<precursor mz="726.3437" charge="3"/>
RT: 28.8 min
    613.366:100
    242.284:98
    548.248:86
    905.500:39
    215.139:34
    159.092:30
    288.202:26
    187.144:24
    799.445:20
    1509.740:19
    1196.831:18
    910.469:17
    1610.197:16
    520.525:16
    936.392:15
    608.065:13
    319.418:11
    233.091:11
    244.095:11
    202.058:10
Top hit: TGQEDLYEAQDQWPVELR [60%]
Neutral mass: 2176.009 Da
Peak assignments:
288.202  y2
613.366  y5
799.445  y6
936.392  b8
910.469  y7-NH3
159.092  imm. W

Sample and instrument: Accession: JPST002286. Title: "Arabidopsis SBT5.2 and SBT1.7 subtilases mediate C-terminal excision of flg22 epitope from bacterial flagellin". Sample conditions: organism: Arabidopsis thaliana; strain: Columbia; material: native 2D gel piece of submerged culture medium; genotype: wild type; medium: B5 liquid medium with 1% sucrose; extract: in-gel Lys-C/trypsin digest. Proteins were digested with trypsin. Run on Q Exactive, fragmented with HCD.